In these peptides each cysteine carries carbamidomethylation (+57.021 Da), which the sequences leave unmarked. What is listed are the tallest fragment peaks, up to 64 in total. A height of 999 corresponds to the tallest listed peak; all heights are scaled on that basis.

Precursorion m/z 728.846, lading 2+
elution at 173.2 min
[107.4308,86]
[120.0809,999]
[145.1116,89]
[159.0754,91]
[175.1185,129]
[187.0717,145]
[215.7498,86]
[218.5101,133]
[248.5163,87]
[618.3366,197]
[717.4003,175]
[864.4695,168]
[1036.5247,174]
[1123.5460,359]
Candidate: DAFSGDFVGSWIR, confident
Modifications: none
Formula: C67H93N17O20
Calculated monoisotopic mass: 1455.6783 Da
Bonds covered: 7 of 12
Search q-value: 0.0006
Neutral mass: 1455.677 Da
Ions assigned: {"175.1185": "y1", "618.3366": "y5", "717.4003": "y6", "864.4695": "y7", "1036.5247": "y9", "1123.5460": "y10", "187.0717": "b2", "159.0754": "a2", "120.0809": "F immonium"}

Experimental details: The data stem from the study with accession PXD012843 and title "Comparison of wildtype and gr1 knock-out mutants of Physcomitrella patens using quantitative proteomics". The sample material stems from Physcomitrium patens. Conditions of this sample: material: protonema; treatment: low light; mixed genotypes: wild type background (plastid roGFP2 sensor line) and gr1 knockout. Peptides were produced with trypsin as the protease. The instrument in this experiment was Q Exactive; ions were fragmented by HCD.